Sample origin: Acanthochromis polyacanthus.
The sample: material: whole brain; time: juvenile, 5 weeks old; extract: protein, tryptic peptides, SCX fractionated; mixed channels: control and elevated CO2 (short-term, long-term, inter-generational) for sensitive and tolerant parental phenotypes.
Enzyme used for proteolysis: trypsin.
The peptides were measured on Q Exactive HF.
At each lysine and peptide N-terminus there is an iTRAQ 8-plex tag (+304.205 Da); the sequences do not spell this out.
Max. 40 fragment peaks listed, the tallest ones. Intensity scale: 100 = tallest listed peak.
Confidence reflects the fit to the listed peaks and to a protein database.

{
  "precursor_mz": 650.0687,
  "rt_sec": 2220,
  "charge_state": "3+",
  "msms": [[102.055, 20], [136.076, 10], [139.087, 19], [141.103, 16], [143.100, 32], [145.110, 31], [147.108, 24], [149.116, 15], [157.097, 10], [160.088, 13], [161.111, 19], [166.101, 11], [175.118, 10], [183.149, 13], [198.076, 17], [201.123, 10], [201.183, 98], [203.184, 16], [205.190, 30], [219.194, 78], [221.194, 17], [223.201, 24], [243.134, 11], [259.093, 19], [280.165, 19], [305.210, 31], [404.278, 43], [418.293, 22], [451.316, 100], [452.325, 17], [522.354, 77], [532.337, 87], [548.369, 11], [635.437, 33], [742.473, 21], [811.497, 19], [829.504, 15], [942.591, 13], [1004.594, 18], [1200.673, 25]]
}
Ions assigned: 102.055: E immonium, 305.210: intact tag, 404.278: b1, 451.316: y1, 522.354: y2, 532.337: b2, 635.437: y3, 742.473: b4, 811.497: b5-H2O, 829.504: b5, 942.591: b6, 1200.673: b8
First choice: VQPLSLEELLAK
How sure: very strong, 99%
Mods: only the fixed ones; Elemental formula: C75[13C]14H154N20[15N]2O25; Theoretical neutral mass: 1947.1866 Da; Error: -1.2 ppm; Explained intensity: 43%; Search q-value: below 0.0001; From protein: Probable ATP-dependent RNA helicase DDX23 (A0A3Q1EDN4); Taxon: Acanthochromis polyacanthus; Observed mass: 1947.184 Da